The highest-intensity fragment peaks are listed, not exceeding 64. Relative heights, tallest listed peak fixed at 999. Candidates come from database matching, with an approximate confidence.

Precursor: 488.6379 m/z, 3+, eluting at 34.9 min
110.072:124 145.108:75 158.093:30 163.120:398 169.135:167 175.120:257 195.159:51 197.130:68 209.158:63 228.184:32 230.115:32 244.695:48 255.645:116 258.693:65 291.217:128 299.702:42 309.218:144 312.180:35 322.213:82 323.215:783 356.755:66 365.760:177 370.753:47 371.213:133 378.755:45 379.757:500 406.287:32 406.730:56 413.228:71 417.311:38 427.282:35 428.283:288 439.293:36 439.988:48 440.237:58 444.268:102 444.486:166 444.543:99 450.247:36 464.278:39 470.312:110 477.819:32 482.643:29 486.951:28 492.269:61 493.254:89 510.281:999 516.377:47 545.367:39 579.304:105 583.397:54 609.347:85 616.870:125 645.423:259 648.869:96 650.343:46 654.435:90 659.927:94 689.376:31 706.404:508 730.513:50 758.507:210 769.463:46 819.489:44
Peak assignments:
  175.120 y1 +R
  312.180 y2 +H
  413.228 y3 +T
  510.281 y4 +P
  255.645 y4++
  609.347 y5 +V
  706.404 y6 +P
  819.489 y7 +L
  417.311 b1 +[iTRAQ4plex]-K[iTRAQ4plex]
  209.158 b1++
  516.377 b2 +V
  258.693 b2++
  645.423 b3 +E
  323.215 b3++
  758.507 b4 +L
  379.757 b4++
  428.283 b5++ +P
  477.819 b6++ +V
  158.093 y1-NH3
  492.269 y4-H2O
  493.254 y4-NH3
  689.376 y6-NH3
  370.753 b4-H2O++
  730.513 a4
  169.135 internal PV-CO
  197.130 internal PV
  110.072 imm H
  145.108 intact tag
Ranked matches:
- [iTRAQ4plex]-K[iTRAQ4plex]VELPVPTHR (0.99)
Modifications: an iTRAQ 4-plex tag on the N-terminus and an iTRAQ 4-plex tag on K1
Molecular formula: C61[13C]6H114N18[15N]2O16
Precursor error: +3.8 ppm
Matched intensity: 64%
Measured neutral mass: 1462.892 Da

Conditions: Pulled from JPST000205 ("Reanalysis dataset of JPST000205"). This one is from Homo sapiens. Recorded for this sample: strain: HCT116; material: cells; health: colorectal cancer; itraq mix: metastatic clone (116, 117) vs non-metastatic parent clone (114, 115). Protease: trypsin. Mass spectrometer: LTQ Orbitrap Velos.